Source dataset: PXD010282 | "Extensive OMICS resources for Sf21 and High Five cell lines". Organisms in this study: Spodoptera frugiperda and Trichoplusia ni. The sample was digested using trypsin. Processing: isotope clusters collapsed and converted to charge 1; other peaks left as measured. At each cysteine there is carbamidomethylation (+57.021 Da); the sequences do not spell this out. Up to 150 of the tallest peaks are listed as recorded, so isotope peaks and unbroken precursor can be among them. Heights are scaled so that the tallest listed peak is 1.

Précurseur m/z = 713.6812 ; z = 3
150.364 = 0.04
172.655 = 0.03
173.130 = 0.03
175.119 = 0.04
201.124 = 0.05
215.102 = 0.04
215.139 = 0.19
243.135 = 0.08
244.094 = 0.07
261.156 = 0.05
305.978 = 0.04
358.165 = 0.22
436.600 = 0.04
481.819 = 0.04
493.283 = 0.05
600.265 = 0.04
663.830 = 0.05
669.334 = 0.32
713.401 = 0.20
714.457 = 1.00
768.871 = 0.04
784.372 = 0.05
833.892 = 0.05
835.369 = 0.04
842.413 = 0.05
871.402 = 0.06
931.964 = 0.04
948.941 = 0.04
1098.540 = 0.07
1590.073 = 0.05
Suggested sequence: IEDVQDIDLNLSN[+0.9840]HRDNK - probable
PTMs: deamidation on N13 | Molecular formula: C88H143N27O35 | Theoretical neutral mass: 2138.0240 Da | Precursor error: -1.0 ppm | Intensity explained: 44% | Cleavages seen: 8 of 17
Peak labels:
- y2+ +NK, 261.156
- y5+ +HRD, 669.334
- y6+ +N[+0.9840], 784.372
- y7+ +S, 871.402
- y9+ +NL, 1098.540
- y11++ +DL, 663.830
- y16++, 948.941
- b2+ +IE, 243.135
- b3+ +D, 358.165
- y13-H2O++, 768.871
- a2+, 215.139
- internal LS-CO, 173.130
- internal LS, 201.124
- internal DV, 215.102
- internal QD, 244.094